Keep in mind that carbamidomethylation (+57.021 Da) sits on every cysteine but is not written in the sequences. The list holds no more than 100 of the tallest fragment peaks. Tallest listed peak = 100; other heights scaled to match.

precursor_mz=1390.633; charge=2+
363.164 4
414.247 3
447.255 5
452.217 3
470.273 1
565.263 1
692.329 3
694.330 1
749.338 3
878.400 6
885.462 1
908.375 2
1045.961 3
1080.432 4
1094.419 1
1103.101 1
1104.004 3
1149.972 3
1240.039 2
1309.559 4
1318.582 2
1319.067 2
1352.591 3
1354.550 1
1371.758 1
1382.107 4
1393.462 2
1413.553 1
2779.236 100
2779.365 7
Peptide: AQYITDGEVCVQAFLVCCTEMASK, weak / AQYITDGDVCIQAFLVCCTEMASK, very weak
More than one peptide fits the precursor and some of the fragments.
Measured neutral mass: 2779.251 Da
Peak labels under the best match: 363.164 -> b3, 565.263 -> y5, 692.329 -> b6, 749.338 -> b7, 878.400 -> b8, 1382.107 -> precursor-17(2+)

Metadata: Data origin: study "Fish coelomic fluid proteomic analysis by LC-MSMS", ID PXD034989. Digested with trypsin. Analysis was carried out on timsTOF Pro.